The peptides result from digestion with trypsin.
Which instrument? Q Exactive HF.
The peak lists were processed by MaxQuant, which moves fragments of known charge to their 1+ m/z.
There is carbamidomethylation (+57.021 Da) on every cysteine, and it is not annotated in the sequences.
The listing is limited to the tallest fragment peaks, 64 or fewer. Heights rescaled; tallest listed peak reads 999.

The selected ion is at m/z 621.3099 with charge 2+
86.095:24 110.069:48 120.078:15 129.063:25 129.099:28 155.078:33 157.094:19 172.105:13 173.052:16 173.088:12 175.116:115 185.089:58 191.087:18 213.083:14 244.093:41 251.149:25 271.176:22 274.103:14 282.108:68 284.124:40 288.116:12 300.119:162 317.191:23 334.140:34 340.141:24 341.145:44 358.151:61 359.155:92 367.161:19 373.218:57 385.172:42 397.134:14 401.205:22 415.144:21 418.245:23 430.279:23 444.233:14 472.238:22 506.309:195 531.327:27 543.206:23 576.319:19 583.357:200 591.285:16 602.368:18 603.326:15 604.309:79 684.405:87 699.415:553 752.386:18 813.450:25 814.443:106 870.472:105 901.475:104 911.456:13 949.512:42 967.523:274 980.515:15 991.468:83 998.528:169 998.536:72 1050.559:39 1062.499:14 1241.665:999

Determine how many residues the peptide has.
13 residues.

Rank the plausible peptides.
{"AGDPSDPATLAAR": 0.99}

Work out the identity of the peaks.
imm(L/I) = 86.10 | b3 = 244.09 | internal DPS-H2O = 282.11 | internal DPA = 284.12 | internal DPS = 300.12 | y3 = 317.19 | b4 = 341.15 | internal DPAT = 385.17 | internal DPSD = 415.14 | y4 = 430.28 | y5 = 531.33 | b6 = 543.21 | y6 = 602.37 | y7 = 699.42 | y8 = 814.44 | y9 = 901.48 | y10-H2O = 980.52 | y10 = 998.53

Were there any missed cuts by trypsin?
There are none.

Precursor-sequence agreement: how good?
m/z calculated: 621.3097. Resulting error: +0.4 ppm.

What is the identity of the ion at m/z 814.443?
The peak at m/z 814.443 is y8: the last 8 residues (DPATLAAR), charge 1+.